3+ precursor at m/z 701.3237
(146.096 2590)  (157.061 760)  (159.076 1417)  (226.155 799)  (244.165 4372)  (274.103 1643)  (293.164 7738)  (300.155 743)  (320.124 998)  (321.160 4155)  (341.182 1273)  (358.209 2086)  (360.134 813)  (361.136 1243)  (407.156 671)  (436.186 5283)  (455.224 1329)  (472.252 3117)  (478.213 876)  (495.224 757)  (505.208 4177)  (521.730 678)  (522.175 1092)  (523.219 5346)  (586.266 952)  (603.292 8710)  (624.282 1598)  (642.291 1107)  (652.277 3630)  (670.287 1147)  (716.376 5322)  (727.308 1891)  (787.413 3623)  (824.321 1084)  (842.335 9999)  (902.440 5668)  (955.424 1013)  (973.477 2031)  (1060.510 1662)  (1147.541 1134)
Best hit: (+26.02)-FFDSFGDLSSADAIMNNPK, good, 90%
Modified residues: an acetaldehyde adduct on the N-terminus
Precursor mass error: +1.4 ppm
Bonds covered: 16 of 18
Precursor neutral mass: 2100.949 Da
Order not fixed by the main ion series: F1-F2, P18-K19
Peak labels: 146.096 -> a1; 159.076 -> int. SA; 226.155 -> y2-H2O; 244.165 -> y2; 274.103 -> int. SAD; 293.164 -> a2; 300.155 -> int. DAI; 320.124 -> int. FGD; 321.160 -> b2; 341.182 -> y3-NH3; 358.209 -> y3; 360.134 -> int. MNN; 361.136 -> int. SSAD; 407.156 -> int. DSFG; 436.186 -> b3; 455.224 -> y4-NH3; 472.252 -> y4; 495.224 -> a4; 505.208 -> b4-H2O; 523.219 -> b4; 586.266 -> y5-NH3; 603.292 -> y5; 642.291 -> a5; 652.277 -> b5-H2O; 670.287 -> b5; 716.376 -> y6; 727.308 -> b6; 787.413 -> y7; 824.321 -> b7-H2O; 842.335 -> b7; 902.440 -> y8; 955.424 -> b8; 973.477 -> y9; 1060.510 -> y10; 1147.541 -> y11

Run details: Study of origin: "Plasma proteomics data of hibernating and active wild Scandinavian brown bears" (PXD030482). Sample: Ursus arctos arctos. Experimental condition: material: blood plasma (EDTA); extract: 50K MWCO filter permeate. Digestion of the proteins employed trypsin. Data were collected with HCD fragmentation on Q Exactive HF.